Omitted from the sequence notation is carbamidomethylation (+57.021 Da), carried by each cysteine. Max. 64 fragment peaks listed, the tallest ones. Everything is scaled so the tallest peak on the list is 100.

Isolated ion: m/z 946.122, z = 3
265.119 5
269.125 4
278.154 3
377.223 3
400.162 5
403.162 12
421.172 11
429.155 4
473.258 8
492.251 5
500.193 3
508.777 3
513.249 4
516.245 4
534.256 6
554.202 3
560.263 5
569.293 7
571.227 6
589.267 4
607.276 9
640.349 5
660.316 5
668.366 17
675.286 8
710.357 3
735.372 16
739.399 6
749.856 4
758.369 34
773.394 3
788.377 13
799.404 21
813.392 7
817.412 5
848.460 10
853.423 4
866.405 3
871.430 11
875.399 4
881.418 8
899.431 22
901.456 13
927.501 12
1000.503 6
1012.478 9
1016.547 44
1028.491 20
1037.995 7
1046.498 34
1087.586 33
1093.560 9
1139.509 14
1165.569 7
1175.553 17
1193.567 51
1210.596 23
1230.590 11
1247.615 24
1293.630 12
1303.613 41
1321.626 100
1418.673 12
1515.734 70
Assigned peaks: y2 (278.154) | y3 (377.223) | y4 (492.251) | y5 (607.276) | y6 (735.372) | y7 (848.460) | y8^2+ (473.258) | y9 (1016.547) | y9^2+ (508.777) | y10 (1087.586) | y11 (1247.615) | y14 (1515.734) | y14^2+ (758.369) | y18^2+ (1037.995) | b3 (421.172) | b4 (534.256) | b7 (899.431) | b8 (1046.498) | b9 (1193.567) | b10 (1321.626) | b11 (1418.673) | y5-H2O (589.267) | y8-H2O (927.501) | y14-NH3^2+ (749.856) | y15-H2O^2+ (813.392) | b3-H2O (403.162) | b4-H2O (516.245) | b7-H2O (881.418) | b8-H2O (1028.491) | b9-H2O (1175.553) | b10-H2O (1303.613) | a2 (265.119) | a7 (871.430) | a9 (1165.569) | a10 (1293.630) | internal PGN (269.125) | internal DHF (400.162) | internal PGNC (429.155) | internal PGNCA (500.193) | internal IDHF (513.249) | internal HFFQ (560.263) | internal PLKDD (569.293) | internal PGNCAA (571.227) | internal PLKDDV (668.366)
Ranking:
- EYQIIDHFFQPGNCAAPLKDDVMK: 99%
Mods: only the fixed ones
Monoisotopic mass: 2835.3360 Da
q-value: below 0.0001
Order not shown by the fragments: E1-Q3, I5-D6, G12-N13, M23-K24

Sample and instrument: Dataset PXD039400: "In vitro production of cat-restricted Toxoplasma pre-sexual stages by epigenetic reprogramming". The study covers Homo sapiens and Toxoplasma gondii RH. Experimental condition: strain: RH AP2XII-1 mAID / AP2XI-2 mAID; material: infected human foreskin fibroblast cells; genotype: AP2XII-1 and AP2XI-2 conditional double knockdown (auxin-inducible degron); treatment: indole-3-acetic acid (AP2 depletion); time: 48 h; medium: DMEM with 10% fetal bovine serum. enzyme=trypsin. MS instrument: Q Exactive HF.